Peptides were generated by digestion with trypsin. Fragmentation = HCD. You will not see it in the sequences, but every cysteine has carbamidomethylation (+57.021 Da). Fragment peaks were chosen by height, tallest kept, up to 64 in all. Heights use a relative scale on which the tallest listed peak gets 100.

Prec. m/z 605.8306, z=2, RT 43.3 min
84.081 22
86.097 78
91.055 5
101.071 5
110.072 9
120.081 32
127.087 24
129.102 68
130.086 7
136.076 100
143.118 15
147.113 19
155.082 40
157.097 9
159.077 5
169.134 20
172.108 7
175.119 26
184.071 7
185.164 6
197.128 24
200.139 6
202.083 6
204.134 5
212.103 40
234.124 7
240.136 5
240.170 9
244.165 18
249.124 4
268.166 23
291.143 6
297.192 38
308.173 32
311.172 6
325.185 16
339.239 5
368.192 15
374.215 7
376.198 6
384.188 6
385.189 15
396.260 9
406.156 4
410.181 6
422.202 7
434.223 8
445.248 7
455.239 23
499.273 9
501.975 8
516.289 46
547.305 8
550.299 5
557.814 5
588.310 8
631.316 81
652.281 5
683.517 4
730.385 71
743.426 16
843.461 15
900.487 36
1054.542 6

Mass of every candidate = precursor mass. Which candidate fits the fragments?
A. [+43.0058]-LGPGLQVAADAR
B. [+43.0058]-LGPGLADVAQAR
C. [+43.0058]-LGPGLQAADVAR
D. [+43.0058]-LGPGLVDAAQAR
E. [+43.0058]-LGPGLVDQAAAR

Candidate D, [+43.0058]-LGPGLVDAAQAR.

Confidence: 99%
Interpreted peaks:
| m/z | ion |
|---|---|
| 631.32 | y6 |
| 86.10 | immonium L/I |
| 730.39 | y7 |
| 129.10 | a1 |
| 516.29 | y5 |
| 212.10 | GPG internal |
| 900.49 | y9 |
| 175.12 | y1 |
| 268.17 | PGL internal |
| 325.19 | GPGL internal |
| 843.46 | y8 |
| 368.19 | b4 |
| 157.10 | b1 |
| 499.27 | y10(2+) |
| 374.22 | y3 |
| 445.25 | y4 |
| 311.17 | b3 |
| 101.07 | immonium Q |